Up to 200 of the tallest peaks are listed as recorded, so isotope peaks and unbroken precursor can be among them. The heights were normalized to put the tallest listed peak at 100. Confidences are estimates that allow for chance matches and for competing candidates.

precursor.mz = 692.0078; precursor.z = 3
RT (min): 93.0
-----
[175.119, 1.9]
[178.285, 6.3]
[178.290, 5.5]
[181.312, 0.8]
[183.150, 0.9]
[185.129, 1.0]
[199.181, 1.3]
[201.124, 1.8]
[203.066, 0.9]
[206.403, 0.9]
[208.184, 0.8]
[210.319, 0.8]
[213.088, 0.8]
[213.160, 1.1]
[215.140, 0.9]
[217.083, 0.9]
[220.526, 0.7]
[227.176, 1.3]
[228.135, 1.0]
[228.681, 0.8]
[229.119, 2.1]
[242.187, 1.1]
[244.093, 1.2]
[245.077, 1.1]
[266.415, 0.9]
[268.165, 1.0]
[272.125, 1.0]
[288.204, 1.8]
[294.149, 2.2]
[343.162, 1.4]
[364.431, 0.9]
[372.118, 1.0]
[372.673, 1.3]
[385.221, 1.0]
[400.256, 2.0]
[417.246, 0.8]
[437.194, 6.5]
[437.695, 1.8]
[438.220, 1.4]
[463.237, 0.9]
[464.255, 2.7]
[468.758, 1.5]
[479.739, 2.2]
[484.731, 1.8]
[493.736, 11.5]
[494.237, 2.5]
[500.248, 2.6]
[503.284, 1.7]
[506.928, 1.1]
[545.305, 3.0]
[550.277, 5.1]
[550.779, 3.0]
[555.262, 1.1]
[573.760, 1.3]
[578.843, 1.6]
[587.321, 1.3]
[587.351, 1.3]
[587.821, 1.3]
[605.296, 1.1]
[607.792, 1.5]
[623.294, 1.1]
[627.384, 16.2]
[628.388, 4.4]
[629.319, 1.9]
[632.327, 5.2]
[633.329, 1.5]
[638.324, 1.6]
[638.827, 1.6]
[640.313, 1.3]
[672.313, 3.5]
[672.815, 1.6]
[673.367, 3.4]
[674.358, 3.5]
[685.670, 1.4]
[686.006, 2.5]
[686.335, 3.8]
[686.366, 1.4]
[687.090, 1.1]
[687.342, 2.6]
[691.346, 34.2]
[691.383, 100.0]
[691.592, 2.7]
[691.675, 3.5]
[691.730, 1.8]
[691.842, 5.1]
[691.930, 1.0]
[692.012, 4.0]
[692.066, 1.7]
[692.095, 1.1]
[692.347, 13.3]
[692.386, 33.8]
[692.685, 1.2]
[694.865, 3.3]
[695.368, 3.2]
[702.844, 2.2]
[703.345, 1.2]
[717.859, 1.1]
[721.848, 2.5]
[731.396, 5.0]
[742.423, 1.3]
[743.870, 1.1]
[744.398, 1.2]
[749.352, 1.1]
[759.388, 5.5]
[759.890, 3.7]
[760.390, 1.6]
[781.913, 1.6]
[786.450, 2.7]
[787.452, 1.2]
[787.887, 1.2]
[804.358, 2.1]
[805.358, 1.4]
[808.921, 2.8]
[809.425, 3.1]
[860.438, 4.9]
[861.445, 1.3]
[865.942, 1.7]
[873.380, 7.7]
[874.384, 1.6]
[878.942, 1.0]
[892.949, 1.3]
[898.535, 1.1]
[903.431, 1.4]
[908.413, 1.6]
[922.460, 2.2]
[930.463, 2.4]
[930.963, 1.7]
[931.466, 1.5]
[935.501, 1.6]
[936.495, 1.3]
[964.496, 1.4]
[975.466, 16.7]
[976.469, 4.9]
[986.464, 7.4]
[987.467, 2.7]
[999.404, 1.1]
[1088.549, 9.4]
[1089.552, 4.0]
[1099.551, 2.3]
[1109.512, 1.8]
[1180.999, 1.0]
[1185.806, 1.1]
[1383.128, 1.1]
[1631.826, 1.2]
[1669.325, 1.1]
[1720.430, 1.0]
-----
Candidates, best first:
1) DIRDPM[Oxidation]ELLDEVENELK: 99%
Precursor mass error: +3.8 ppm
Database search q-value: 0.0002
Species: Escherichia coli
Observed mass: 2073.002 Da
Order not fixed by the main ion series: D1-I2, P5-M6, N14-K17
Assignments:
y4	503.284
y5	632.327
y6	731.396
y7	860.438
y8	975.466
y9	1088.549
y13++	787.887
b2	229.119
b3	385.221
b4	500.248
b6++	372.673
b7	873.380
b7++	437.194
b8	986.464
b8++	493.736
b9	1099.551
b9++	550.277
b10++	607.792
b11++	672.313
b12++	721.848
y2-H2O	242.187
b8-CH4SO	922.460
b8-H2O++	484.731
a2	201.124
prec-H2O+++	686.006
prec-NH3+++	686.335
prec+++	692.012
internal LL-CO	199.181
internal DP	213.088
internal DE-CO	217.083
internal LL	227.176
internal EN	244.093
internal DE	245.077
internal VEN	343.162
b7++ M+1	437.695
b8++ M+1	494.237
b9++ M+1	550.779
y5 M+1	633.329
b11++ M+1	672.815
y7 M+1	861.445
b7 M+1	874.384
y8 M+1	976.469
b8 M+1	987.467
y9 M+1	1089.552

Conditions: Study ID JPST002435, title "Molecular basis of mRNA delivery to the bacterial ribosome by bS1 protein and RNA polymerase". Biological source: Escherichia coli. Sample details: fraction: peptide SEC fraction 8. The sample was digested using trypsin. Acquired on Orbitrap Fusion Lumos with HCD.